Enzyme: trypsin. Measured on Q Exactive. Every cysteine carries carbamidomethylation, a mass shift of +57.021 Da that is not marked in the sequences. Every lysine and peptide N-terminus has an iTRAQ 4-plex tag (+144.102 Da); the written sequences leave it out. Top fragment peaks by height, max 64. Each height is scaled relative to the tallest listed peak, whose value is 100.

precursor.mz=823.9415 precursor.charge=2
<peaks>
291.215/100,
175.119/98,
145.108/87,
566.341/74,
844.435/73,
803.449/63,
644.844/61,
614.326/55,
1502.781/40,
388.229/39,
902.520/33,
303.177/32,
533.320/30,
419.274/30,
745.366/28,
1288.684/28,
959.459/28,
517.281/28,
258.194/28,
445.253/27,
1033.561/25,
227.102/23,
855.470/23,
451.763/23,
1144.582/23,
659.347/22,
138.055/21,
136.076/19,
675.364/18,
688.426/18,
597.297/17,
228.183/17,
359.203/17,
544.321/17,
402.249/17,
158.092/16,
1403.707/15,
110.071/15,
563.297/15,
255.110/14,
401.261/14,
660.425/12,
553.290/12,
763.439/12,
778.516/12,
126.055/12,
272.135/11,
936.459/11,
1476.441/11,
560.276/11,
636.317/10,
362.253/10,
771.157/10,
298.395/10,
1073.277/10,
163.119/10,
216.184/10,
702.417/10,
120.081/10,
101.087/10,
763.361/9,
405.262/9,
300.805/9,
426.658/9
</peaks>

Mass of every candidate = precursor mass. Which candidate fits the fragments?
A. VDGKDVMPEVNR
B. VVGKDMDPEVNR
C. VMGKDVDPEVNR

A.

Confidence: almost certain
Labelled peaks: cleaved tag 145.11, y1-NH3 158.09, y1 175.12, a1 216.18, int. PE 227.10, y2-NH3 272.14, b2 359.20, y3 388.23, int. DGK 445.25, b6++ 451.76, int. GKDV 544.32, int. DGKD 560.28, y5-NH3 597.30, y5 614.33, y10++ 644.84, a4 660.43, b4 688.43, y6 745.37, b5 803.45, y7 844.44, b6 902.52, y8 959.46, b7 1033.56, y10 1288.68, y11 1403.71